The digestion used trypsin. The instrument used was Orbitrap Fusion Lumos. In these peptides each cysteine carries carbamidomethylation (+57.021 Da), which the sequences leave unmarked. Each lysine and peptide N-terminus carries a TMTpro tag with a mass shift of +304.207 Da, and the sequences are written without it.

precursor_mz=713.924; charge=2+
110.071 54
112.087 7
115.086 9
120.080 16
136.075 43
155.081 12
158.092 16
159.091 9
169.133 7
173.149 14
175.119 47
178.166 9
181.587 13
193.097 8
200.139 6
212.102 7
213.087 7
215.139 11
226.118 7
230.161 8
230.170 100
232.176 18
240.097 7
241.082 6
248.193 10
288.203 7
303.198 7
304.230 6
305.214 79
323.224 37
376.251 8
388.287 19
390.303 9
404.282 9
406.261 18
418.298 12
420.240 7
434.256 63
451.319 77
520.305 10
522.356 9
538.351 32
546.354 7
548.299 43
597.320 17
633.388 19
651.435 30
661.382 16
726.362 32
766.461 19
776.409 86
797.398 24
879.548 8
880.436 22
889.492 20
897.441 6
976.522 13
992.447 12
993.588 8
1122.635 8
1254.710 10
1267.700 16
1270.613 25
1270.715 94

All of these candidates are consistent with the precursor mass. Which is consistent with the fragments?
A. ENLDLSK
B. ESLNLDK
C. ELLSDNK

Best fit: A
The matched b and y ions number 12 for A, 4 for B and 4 for C.

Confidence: 99%
Fragment annotation: 776.409 is b(4), 305.214 is whole tag, 451.319 is y(1), 434.256 is b(1), 548.299 is b(2), 538.351 is y(2), 651.435 is y(3), 889.492 is b(5), 633.388 is a(3), 766.461 is y(4), 406.261 is a(1), 661.382 is b(3), 976.522 is b(6), 520.305 is a(2), 993.588 is y(6), 879.548 is y(5)